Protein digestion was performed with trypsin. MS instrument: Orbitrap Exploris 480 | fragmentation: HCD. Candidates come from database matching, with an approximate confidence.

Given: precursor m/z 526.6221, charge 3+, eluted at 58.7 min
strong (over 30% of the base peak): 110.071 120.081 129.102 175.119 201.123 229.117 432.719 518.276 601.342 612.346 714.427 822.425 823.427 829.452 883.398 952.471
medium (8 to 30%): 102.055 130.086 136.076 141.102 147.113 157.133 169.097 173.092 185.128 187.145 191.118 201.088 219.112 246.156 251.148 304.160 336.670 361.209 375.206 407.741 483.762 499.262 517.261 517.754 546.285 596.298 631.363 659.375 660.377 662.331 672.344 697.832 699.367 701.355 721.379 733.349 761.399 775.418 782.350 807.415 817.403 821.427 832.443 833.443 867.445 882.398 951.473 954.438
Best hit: DRQVLHDINVNVR
How sure: 99%
Chemical formula: C66H112N24O21; Calculated monoisotopic mass: 1576.8434 Da; Precursor error: +0.7 ppm; Backbone bonds with an ion: 7 of 12; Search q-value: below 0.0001
Fragment annotation:
mz,ion
110.071,H immonium
432.719,b7^2
612.346,b5
829.452,y7
601.342,y5
175.119,y1
714.427,y6
546.285,b9^2
375.206,b6^2
499.262,b4
483.762,y8^2